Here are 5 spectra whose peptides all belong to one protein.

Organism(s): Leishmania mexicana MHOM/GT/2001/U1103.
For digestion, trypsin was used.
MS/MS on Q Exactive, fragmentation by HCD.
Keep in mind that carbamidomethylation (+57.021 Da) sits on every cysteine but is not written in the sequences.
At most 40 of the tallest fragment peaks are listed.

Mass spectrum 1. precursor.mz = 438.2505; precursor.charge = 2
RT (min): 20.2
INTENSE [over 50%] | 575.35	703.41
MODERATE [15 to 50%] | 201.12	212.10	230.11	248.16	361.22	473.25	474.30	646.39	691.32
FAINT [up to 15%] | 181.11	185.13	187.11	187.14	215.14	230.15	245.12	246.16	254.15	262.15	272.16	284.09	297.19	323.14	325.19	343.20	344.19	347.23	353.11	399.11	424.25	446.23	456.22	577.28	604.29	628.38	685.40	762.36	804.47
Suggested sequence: ATGATIVSR (confidence 0.99)
Fragment matches: 703.41 (y7) | 575.35 (y5) | 361.22 (y3) | 212.10 (b3-18) | 474.30 (y4) | 646.39 (y6) | 230.11 (b3) | 187.14 (int(TI-28)) | 262.15 (y2) | 245.12 (y2-17) | 685.40 (y7-18) | 215.14 (int(TI)) | 343.20 (y7-18(2+)) | 344.19 (y3-17) | 804.47 (y8) | 628.38 (y6-18) | 187.11 (int(VS))
Probably co-isolated: IASMPSGGR [z=2] - 185.13 (b2) | 272.16 (b3) | 473.25 (y5) | 604.29 (y6) | 691.32 (y7) | 762.36 (y8)

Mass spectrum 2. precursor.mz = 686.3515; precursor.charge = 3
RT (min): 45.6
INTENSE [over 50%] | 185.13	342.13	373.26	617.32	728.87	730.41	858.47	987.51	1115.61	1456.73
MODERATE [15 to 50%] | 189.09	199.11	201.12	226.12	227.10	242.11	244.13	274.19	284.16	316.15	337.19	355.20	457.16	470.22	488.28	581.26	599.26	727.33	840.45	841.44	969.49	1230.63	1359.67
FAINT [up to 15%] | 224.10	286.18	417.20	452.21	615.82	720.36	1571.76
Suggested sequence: IATSIDPEDKEQLEDVVR (confidence 0.99)
Fragment matches: 987.51 (y8) | 373.26 (y3) | 185.13 (b2) | 858.47 (y7) | 730.41 (y6) | 1456.73 (y12) | 728.87 (y12(2+)) | 342.13 (int(DPE)) | 617.32 (y5) | 1115.61 (y9) | 1230.63 (y10) | 488.28 (y4) | 470.22 (int(PEDK)) | 841.44 (y7-17) | 227.10 (int(PE)) | 189.09 (int(TS)) | 199.11 (int(PE-28)) | 355.20 (b4-18) | 244.13 (int(DK)) | 316.15 (int(SID)) | 599.26 (int(PEDKE)) | 274.19 (y2) | 1359.67 (y11) | 457.16 (int(DPED)) | 201.12 (int(SI)) | 969.49 (y8-18) | 727.33 (int(PEDKEQ)) | 417.20 (int(TSID)) | 1571.76 (y13) | 286.18 (b3) | 615.82 (y10(2+)) | 720.36 (y12-17(2+))

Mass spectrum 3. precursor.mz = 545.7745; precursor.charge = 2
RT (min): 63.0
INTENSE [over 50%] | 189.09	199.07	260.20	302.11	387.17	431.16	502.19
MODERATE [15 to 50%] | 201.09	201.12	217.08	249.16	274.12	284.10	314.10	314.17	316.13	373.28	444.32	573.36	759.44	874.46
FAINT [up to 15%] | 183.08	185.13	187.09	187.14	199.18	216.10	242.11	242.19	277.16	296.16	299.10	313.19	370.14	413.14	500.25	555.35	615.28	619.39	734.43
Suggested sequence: DTDWEALLK (confidence 0.99)
Fragment matches: 189.09 (a2) | 199.07 (b2-18) | 302.11 (int(DW)) | 431.16 (int(DWE)) | 502.19 (int(DWEA)) | 260.20 (y2) | 387.17 (int(WEA)) | 274.12 (int(DW-28)) | 444.32 (y4) | 573.36 (y5) | 316.13 (int(WE)) | 314.10 (b3-18) | 201.09 (int(EA)) | 314.17 (int(EAL)) | 759.44 (y6) | 217.08 (b2) | 373.28 (y3) | 874.46 (y7) | 185.13 (int(AL)) | 242.19 (y2-18) | 555.35 (y5-18) | 500.25 (int(WEAL)) | 296.16 (int(EAL-18)) | 413.14 (int(DWE-18)) | 183.08 (int(EA-18))

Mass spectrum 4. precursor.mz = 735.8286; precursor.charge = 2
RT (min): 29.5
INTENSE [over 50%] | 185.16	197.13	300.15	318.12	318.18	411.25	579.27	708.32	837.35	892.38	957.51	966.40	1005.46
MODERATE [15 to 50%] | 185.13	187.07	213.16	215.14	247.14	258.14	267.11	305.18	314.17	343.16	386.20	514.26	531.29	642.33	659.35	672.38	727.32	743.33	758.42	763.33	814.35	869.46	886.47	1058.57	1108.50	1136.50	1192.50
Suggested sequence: FNSREEELMCR (confidence 0.99)
Fragment matches: 892.38 (b7) | 966.40 (y7) | 318.12 (y2-17) | 837.35 (y6) | 708.32 (y5) | 579.27 (y4) | 1005.46 (b8) | 1136.50 (b9) | 1192.50 (y9-17) | 763.33 (b6) | 727.32 (parent-17(2+))
Probably co-isolated: IGELTAQVQQQQK [z=2] - 300.15 (b3) | 531.29 (y4) | 659.35 (y5) | 886.47 (y7) | 957.51 (y8)

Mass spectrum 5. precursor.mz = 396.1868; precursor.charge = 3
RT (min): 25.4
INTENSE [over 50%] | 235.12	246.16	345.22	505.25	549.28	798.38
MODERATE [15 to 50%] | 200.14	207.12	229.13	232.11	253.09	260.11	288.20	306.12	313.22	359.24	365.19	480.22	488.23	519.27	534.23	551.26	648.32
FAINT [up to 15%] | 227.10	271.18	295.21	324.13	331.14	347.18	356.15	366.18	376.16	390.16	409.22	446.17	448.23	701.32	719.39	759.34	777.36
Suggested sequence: NLHDAMCVAR (confidence 0.99)
Fragment matches: 505.25 (y4) | 246.16 (y2) | 345.22 (y3) | 551.26 (b5) | 480.22 (b4) | 200.14 (a2) | 229.13 (y2-17) | 365.19 (b3) | 534.23 (b5-17) | 488.23 (y4-17) | 331.14 (int(CVA)) | 347.18 (b3-18) | 324.13 (int(HDA)) | 366.18 (int(LHD))

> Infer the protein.
T-complex protein 1 subunit gamma (LMXM_23_1220, E9AWE0).

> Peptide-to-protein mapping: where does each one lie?
IATSIDPEDKEQLEDVVR (140-157), FNSREEELMCR (164-174), DTDWEALLK (263-271), ATGATIVSR (328-336), NLHDAMCVAR (391-400).

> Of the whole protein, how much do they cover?
57 of 551 residues (10%).